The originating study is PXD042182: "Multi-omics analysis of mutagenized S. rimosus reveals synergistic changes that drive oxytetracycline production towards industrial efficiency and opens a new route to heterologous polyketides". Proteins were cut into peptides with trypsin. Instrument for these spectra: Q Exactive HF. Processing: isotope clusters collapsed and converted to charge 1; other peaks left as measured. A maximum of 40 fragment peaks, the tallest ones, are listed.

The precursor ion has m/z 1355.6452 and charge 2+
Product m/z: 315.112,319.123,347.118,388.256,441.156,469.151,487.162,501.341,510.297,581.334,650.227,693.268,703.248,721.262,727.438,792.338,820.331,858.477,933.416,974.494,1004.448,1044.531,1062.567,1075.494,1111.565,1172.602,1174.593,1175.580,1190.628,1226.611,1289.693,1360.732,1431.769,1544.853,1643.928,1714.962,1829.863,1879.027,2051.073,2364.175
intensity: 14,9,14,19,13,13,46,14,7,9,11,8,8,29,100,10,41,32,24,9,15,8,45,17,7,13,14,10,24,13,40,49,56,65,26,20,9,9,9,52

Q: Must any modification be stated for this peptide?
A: Yes, it bears carbamidomethylation on C2 and carbamidomethylation on C5.

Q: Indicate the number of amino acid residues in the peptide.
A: Its length is 25 residues.

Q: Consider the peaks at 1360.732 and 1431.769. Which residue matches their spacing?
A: The distance between the peaks is 71.037, which fits the residue mass of alanine (A), 71.037.

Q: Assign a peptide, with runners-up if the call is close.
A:
* WC[Carbamidomethyl]PGC[Carbamidomethyl]GDYAVLAAVQGFMPELGLAK - confident, 99%

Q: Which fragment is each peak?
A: 315.112: internal C[Carbamidomethyl]PG, 319.123: a2, 347.118: b2, 388.256: y4, 487.162: internal PGC[Carbamidomethyl]GD, 501.341: y5, 510.297: internal PELGL, 581.334: internal PELGLA, 650.227: internal PGC[Carbamidomethyl]GDY, 727.438: y7, 858.477: y8, 1062.567: y10, 1190.628: y11, 1289.693: y12, 1360.732: y13, 1431.769: y14, 1544.853: y15, 1643.928: y16, 1714.962: y17, 2364.175: y23

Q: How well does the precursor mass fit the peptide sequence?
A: The calculated m/z equals 1355.6449; accordingly, the error equals +0.2 ppm.